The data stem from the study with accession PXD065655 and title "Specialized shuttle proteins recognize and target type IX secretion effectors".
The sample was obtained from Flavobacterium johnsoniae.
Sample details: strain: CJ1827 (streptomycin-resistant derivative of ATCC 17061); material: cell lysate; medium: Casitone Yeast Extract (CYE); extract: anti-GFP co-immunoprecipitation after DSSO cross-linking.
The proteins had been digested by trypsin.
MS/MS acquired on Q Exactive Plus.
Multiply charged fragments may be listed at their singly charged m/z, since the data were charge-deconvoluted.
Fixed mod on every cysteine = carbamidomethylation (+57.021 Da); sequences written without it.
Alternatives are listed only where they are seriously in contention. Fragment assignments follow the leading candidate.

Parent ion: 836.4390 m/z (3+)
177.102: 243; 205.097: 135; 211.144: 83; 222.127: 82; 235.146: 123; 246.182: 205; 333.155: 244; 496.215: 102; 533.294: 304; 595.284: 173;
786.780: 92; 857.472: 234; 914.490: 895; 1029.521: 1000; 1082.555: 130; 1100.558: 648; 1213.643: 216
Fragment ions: 177.102 = a2; 205.097 = b2; 246.182 = y2; 333.155 = b3; 496.215 = b4; 533.294 = y5; 595.284 = b5; 857.472 = y8; 914.490 = y9; 1029.521 = y10; 1082.555 = y11-H2O; 1100.558 = y11; 1213.643 = y12
Candidate: GFQYVLDGSTLLLADGPNITADVK
Reliability: probable
Chemical formula: C113H179N27O37 | Calculated monoisotopic mass: 2506.2955 Da | Share of listed intensity explained: 92% | Cleavages seen: 11 of 23 | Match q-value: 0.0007 | Protein: Periplasmic chaperone for outer membrane proteins Skp (SAMN05444388_101224, A0A1M5G2K7) | Residues: 139-162 | Protein's organism: Flavobacterium johnsoniae | Neutral mass: 2506.295 Da | Order not fixed by the main ion series: G1-F2, L6-L12, P17-I19, T20-D22, V23-K24